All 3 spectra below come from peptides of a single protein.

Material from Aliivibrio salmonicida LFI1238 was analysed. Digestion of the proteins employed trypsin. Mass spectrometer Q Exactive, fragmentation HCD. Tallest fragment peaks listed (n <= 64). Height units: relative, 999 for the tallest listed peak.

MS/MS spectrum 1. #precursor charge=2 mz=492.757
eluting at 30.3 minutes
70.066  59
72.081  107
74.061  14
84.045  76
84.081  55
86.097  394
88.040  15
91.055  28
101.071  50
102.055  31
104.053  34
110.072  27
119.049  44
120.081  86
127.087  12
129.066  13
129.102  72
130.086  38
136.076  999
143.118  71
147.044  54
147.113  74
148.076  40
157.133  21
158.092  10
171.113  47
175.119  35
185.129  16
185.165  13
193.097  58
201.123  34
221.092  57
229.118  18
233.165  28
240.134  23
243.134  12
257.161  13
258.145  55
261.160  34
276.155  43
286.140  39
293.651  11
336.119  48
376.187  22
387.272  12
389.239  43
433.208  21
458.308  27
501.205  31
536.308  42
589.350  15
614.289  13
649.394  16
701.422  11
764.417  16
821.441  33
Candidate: YGDIFLEK
Match confidence: 99%
Not ruled out: none
Matched peaks: y1 at 147.113; y2 at 276.155; y3 at 389.239; y4 at 536.308; y5 at 649.394; y6 at 764.417; y7 at 821.441; b2 at 221.092; b3 at 336.119; y1-H2O at 129.102; y1-NH3 at 130.086; y2-H2O at 258.145; a2 at 193.097; internal DI-CO at 201.123; internal DI at 229.118; internal IF-CO at 233.165; internal LE at 243.134; internal IF at 261.160; internal GDI at 286.140; internal DIF at 376.187; internal GDIF at 433.208; immonium E-H2O at 84.045; immonium K-NH3 at 84.081; immonium L/I at 86.097; immonium D at 88.040; immonium E at 102.055; immonium F at 120.081; immonium Y at 136.076
Probably co-isolated: NRDDLQAAMAIVR [z=3] - y1 at 175.119; y3 at 387.272; y4 at 458.308; b4 at 501.205; y5 at 589.350; b5 at 614.289

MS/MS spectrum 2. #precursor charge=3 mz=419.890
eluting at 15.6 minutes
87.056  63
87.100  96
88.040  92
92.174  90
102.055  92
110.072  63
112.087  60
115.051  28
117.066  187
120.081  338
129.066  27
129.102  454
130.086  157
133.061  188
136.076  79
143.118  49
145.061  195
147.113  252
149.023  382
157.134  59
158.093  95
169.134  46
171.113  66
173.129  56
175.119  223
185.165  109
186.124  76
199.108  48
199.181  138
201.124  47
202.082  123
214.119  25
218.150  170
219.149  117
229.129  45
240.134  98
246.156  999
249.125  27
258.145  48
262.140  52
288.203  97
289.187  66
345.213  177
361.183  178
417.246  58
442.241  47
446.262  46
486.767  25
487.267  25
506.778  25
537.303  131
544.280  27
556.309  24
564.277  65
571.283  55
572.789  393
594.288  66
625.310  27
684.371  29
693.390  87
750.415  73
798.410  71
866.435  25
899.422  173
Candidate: LGDRLENVDAR
Match confidence: 99%
Not ruled out: none
Matched peaks: y1 at 175.119; y2 at 246.156; y3 at 361.183; y8^2 at 486.767; y9^2 at 544.280; y10^2 at 572.789; b2 at 171.113; b4 at 442.241; b6 at 684.371; b7 at 798.410; y1-NH3 at 158.093; y2-NH3 at 229.129; y10-NH3^2 at 564.277; a2 at 143.118; a3 at 258.145; immonium N at 87.056; immonium D at 88.040; immonium E at 102.055; immonium R-NH3 at 112.087; y8^2 isotope at 487.267

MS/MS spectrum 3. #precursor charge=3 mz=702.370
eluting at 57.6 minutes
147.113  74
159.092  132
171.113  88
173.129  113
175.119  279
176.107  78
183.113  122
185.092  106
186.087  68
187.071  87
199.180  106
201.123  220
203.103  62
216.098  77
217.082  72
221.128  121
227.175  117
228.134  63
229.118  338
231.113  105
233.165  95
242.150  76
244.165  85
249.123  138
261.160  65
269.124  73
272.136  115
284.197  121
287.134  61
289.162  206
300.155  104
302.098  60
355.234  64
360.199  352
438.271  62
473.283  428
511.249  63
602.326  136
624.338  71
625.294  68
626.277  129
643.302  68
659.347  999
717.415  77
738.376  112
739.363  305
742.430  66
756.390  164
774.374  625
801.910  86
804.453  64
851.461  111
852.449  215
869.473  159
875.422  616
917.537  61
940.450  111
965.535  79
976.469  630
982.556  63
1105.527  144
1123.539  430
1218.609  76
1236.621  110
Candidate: LDANTAGLLLFTTDGELANR
Match confidence: 99%
Not ruled out: none
Matched peaks: y1 at 175.119; y2 at 289.162; y3 at 360.199; y4 at 473.283; y5 at 602.326; y6 at 659.347; y7 at 774.374; y8 at 875.422; y9 at 976.469; y10 at 1123.539; y11 at 1236.621; b2 at 229.118; b3 at 300.155; b7 at 643.302; b8 at 756.390; b9 at 869.473; b10 at 982.556; y2-NH3 at 272.136; y10-H2O at 1105.527; y11-H2O at 1218.609; b7-H2O at 625.294; b7-NH3 at 626.277; b8-H2O at 738.376; b8-NH3 at 739.363; b9-H2O at 851.461; b9-NH3 at 852.449; b10-NH3 at 965.535; a2 at 201.123; internal GL at 171.113; internal TT-H2O at 185.092; internal AN at 186.087; internal DA at 187.071; internal LL-CO at 199.180; internal TT at 203.103; internal NT at 216.098; internal TD at 217.082; internal FT-CO at 221.128; internal LL at 227.175; internal FT-H2O at 231.113; internal LF-CO at 233.165; internal AGL at 242.150; internal FT at 249.123; internal LF at 261.160; internal ANT-H2O at 269.124; internal GLL at 284.197; internal ANT at 287.134; internal DGE at 302.098; internal AGLL at 355.234

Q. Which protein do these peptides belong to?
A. Pseudouridine synthase (rluB, B6EJI1).

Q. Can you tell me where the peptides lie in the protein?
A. LGDRLENVDAR (38-48), LDANTAGLLLFTTDGELANR (108-127), YGDIFLEK (214-221).

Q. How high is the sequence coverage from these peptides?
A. covered=39; length=354 residues; coverage=11%